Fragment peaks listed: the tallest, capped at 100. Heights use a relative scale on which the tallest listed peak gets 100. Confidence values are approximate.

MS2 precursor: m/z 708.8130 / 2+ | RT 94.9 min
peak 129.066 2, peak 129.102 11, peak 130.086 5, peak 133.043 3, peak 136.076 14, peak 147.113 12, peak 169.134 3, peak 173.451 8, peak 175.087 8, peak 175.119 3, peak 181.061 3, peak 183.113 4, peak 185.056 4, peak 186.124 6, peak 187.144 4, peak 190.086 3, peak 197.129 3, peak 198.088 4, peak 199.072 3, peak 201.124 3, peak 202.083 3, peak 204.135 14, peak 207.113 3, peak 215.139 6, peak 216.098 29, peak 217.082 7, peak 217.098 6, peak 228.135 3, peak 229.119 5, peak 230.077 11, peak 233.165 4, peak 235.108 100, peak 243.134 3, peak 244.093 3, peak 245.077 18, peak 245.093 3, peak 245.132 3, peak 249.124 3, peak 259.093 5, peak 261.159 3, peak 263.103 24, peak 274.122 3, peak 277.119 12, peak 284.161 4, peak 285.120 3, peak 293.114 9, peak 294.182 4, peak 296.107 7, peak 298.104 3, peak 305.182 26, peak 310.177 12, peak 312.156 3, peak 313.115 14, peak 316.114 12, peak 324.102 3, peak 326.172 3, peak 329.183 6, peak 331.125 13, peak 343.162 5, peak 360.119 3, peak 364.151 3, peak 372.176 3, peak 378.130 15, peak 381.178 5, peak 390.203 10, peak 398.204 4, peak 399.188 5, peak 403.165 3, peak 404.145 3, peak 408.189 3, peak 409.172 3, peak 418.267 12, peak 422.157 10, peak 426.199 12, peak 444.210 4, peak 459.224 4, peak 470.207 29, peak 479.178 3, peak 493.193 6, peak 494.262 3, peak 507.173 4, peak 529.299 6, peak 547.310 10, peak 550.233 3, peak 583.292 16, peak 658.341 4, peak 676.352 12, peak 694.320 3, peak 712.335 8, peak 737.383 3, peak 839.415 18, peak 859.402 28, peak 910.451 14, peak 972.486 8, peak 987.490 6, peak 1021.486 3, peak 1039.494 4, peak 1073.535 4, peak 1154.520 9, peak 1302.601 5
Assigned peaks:
147.113	y1
204.135	y2
305.182	y3
418.267	y4
547.310	y5
676.352	y6
839.415	y7
910.451	y8
1039.494	y9
1154.520	y10
263.103	b2
378.130	b3
507.173	b4
129.102	y1-H2O
130.086	y1-NH3
186.124	y2-H2O
529.299	y5-H2O
658.341	y6-H2O
1021.486	y9-H2O
245.093	b2-H2O
360.119	b3-H2O
235.108	a2
479.178	a4
298.104	DEA-H2O internal
316.114	DEA internal
364.151	EAY internal
372.176	EEL internal
404.145	YEE-H2O internal
422.157	YEE internal
493.193	EAYE internal
136.076	immonium Y
First choice: DFDEAYEELTGK
How sure: near certain, 99%
Molecular formula: C62H89N13O25; Error: +1.5 ppm; Backbone bonds with an ion: 10 of 11; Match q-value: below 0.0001; Measured neutral mass: 1415.611 Da; Stretches of unproven order: D1-F2

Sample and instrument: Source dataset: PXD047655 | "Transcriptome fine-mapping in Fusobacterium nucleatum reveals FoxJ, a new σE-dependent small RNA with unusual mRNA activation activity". Taxon: Fusobacterium nucleatum subsp. nucleatum ATCC 23726. Experimental condition: strain: ATCC 23726; material: cells; genome: NZ_CP028109.1. Digestion of the proteins employed trypsin. The peptide ions were fragmented by HCD; the mass spectrometer was Orbitrap Fusion.